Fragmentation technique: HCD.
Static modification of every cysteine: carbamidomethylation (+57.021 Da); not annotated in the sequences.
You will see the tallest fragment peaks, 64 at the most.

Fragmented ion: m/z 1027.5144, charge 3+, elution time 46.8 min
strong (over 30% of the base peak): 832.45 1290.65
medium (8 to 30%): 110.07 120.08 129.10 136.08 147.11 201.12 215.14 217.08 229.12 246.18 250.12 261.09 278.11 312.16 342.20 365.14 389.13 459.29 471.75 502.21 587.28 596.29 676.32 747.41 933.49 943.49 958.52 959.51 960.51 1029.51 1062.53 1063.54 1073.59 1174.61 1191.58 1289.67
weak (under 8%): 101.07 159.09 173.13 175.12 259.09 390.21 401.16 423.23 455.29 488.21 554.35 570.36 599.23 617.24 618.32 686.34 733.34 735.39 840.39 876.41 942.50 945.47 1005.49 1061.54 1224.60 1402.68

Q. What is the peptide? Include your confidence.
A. SVVHPNLWEEVTDGDLDTLQPFENVVK, almost certain

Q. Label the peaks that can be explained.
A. 832.45 -> y7; 1290.65 -> b11; 943.49 -> y8-NH3; 1191.58 -> b10; 129.10 -> y1-H2O; 120.08 -> immonium F; 389.13 -> int. TDGD; 960.51 -> y8; 587.28 -> b10-H2O^2; 459.29 -> y4; 147.11 -> y1; 933.49 -> b8; 1289.67 -> y11; 596.29 -> b10^2; 1062.53 -> b9; 201.12 -> int. VT; 747.41 -> b7; 229.12 -> int. EV; 1073.59 -> y9; 246.18 -> y2; 215.14 -> int. TL; 110.07 -> immonium H; 217.08 -> int. TD; 471.75 -> y8-H2O^2; 159.09 -> immonium W; 423.23 -> b4; 942.50 -> y8-H2O; 101.07 -> immonium Q; 945.47 -> y17^2; 401.16 -> int. DGDL; 173.13 -> y3^2; 735.39 -> y6; 259.09 -> int. EE